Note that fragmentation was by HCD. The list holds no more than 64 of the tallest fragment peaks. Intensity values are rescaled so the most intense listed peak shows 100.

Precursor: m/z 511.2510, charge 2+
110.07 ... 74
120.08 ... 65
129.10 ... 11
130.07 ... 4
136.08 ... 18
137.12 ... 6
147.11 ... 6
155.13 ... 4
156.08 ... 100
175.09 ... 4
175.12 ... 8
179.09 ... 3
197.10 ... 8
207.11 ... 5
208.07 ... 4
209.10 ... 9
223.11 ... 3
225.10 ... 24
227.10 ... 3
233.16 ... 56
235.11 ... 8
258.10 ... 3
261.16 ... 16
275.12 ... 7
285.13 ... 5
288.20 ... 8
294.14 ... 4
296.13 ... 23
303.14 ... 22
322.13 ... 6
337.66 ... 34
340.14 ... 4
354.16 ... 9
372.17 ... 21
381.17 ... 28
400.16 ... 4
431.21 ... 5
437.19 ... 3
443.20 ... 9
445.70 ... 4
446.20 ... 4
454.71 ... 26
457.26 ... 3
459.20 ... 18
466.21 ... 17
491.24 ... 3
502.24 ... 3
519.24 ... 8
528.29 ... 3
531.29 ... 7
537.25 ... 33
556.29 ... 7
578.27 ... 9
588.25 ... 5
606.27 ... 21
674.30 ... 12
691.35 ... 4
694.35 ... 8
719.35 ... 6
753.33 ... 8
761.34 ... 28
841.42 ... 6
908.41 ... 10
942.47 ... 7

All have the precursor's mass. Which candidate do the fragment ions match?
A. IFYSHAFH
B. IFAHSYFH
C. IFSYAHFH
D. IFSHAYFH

(D)

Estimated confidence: almost certain, 99%
Identified fragments:
m/z 110.07: immonium H
m/z 120.08: immonium F
m/z 136.08: immonium Y
m/z 156.08: y1
m/z 197.10: internal-SH-CO
m/z 207.11: internal-FS-CO
m/z 209.10: internal-HA
m/z 225.10: internal-SH
m/z 233.16: a2
m/z 235.11: internal-FS
m/z 261.16: b2
m/z 285.13: y2-H2O
m/z 296.13: internal-SHA
m/z 303.14: y2
m/z 337.66: y5²⁺
m/z 372.17: y6-H2O²⁺
m/z 381.17: y6²⁺
m/z 443.20: internal-FSHA
m/z 445.70: y7-H2O²⁺
m/z 454.71: y7²⁺
m/z 459.20: internal-SHAY
m/z 466.21: y3
m/z 502.24: precursor-H2O²⁺
m/z 519.24: y4-H2O
m/z 528.29: a5
m/z 537.25: y4
m/z 556.29: b5
m/z 674.30: y5
m/z 719.35: b6
m/z 761.34: y6
m/z 908.41: y7